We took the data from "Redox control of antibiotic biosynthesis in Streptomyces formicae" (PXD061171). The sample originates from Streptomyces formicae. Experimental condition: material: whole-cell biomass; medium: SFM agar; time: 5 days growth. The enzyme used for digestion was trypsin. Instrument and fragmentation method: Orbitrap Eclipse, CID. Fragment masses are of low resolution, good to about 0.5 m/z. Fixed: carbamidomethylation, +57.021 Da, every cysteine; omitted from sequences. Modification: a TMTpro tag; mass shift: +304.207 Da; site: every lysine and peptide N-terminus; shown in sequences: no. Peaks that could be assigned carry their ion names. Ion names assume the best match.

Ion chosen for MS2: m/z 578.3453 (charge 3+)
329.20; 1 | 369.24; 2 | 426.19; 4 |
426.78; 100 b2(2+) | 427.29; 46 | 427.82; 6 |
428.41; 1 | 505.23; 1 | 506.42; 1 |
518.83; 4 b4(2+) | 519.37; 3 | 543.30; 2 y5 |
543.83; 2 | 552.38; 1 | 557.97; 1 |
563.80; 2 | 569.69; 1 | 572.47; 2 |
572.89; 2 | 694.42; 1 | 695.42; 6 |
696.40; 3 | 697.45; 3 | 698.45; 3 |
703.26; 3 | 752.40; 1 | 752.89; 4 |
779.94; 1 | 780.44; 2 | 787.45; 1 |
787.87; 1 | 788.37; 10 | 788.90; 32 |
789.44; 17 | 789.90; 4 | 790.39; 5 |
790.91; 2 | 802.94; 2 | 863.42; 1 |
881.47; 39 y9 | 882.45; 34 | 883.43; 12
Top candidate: KDPSPGTLPGR 99%
PTMs: only the fixed ones; Calculated monoisotopic mass: 1732.0129 Da; Error: +0.7 ppm; Intensity explained: 39%; Backbone bonds with an ion: 3 of 10; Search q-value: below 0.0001; Protein's organism: Streptomyces formicae; Observed mass: 1732.014 Da